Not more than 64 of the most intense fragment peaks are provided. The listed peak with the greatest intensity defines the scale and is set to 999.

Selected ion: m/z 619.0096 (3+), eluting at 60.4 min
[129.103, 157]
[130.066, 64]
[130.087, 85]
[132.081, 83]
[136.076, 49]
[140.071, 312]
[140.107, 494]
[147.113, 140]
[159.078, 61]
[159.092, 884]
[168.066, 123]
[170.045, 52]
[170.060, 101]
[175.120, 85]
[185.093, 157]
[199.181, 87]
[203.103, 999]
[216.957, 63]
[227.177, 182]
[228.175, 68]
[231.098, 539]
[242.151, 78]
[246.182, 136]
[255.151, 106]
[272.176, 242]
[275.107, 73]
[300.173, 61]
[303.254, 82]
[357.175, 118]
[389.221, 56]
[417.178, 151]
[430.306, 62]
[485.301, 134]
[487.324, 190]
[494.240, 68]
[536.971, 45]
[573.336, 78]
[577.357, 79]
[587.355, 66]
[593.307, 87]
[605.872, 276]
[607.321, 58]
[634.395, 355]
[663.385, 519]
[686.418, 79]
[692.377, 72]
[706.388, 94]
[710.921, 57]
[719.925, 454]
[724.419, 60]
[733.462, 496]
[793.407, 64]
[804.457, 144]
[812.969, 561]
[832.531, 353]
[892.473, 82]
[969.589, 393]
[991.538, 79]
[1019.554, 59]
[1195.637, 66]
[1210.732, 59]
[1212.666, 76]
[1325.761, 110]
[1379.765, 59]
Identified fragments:
147.113  y1
246.182  y2
430.306  y3
487.324  y4
634.395  y5
733.462  y6
832.531  y7
969.589  y8
485.301  y8 2+
577.357  y9 2+
1210.732  y10
605.872  y10 2+
1325.761  y11
663.385  y11 2+
719.925  y12 2+
812.969  y13 2+
231.098  b2
417.178  b3
129.103  y1-H2O
130.087  y1-NH3
710.921  y12-H2O 2+
804.457  y13-NH3 2+
203.103  a2
242.151  int(GK[+56.0262])
272.176  int(WL-CO)
300.173  int(WL)
357.175  int(DGK[+56.0262])
389.221  int(FGK[+56.0262])
494.240  int(DGK[+56.0262]H)
159.092  Imm-W
Top candidate: TEWLDGK[+56.0262]HVVFGK[+56.0262]VK
Estimated probability: 90%
Mods: propionylation on K7 and propionylation on K13
Formula: C88H135N21O23
Protein: Peptidyl-prolyl cis-trans isomerase A (PPIA, P62937)
Protein positions: 119-133
Residues whose order the peaks leave open: T1-E2

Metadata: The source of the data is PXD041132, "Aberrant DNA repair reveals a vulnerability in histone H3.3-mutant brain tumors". Sample: Homo sapiens. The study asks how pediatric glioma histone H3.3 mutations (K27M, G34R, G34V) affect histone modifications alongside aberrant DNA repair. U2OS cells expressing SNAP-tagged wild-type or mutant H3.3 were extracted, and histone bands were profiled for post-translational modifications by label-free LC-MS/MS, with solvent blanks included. Sample details: strain: U2OS; material: cells (histone gel bands from total extract). Enzyme: trypsin. Run on Q Exactive HF, fragmented with HCD.